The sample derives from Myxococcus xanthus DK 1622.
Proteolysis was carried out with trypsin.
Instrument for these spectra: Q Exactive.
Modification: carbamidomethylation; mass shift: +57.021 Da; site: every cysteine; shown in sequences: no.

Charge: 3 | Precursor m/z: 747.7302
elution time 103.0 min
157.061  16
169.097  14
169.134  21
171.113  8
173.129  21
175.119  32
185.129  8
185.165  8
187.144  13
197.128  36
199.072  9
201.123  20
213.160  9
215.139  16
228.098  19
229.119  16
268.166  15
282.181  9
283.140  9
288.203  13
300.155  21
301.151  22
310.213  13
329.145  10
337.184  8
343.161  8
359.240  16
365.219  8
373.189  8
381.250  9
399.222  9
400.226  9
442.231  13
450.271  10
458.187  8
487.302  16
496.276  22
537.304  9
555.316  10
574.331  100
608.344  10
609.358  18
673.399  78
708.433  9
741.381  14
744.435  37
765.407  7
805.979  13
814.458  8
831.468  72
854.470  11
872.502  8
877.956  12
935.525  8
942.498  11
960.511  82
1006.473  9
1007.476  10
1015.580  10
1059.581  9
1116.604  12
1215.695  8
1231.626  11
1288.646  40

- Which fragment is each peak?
  - b2-H2O, 157.061
- int(AP), 169.097
- int(PV-CO), 169.134
- int(AV), 171.113
- y1, 175.119
- int(LA), 185.129
- int(VL-CO), 185.165
- int(PV), 197.128
- int(DL-CO), 201.123
- int(VL), 213.160
- b3-H2O, 228.098
- int(DL), 229.119
- int(APV), 268.166
- y2, 288.203
- int(LAD), 300.155
- int(PVL), 310.213
- int(VGDG), 329.145
- b4, 343.161
- y3, 359.240
- int(APVL), 381.250
- int(VLAD), 399.222
- b5, 442.231
- y4, 487.302
- int(PVLAD), 496.276
- b6-H2O, 537.304
- b6, 555.316
- y5, 574.331
- b7-H2O, 608.344
- int(PVLADL), 609.358
- y6, 673.399
- b8, 741.381
- y7, 744.435
- y8, 831.468
- b9, 854.470
- b10-H2O, 935.525
- y9-H2O, 942.498
- y9, 960.511
- y10, 1059.581
- y11, 1116.604
- y12, 1231.626
- y13, 1288.646

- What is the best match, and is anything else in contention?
  SSAPVLADLVGDGVESAVSQALR
Confidence in the match: 99%
Next best: none

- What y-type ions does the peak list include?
  y1, y2, y3, y4, y5, y6, y7, y8, y9, y10, y11, y12 and y13.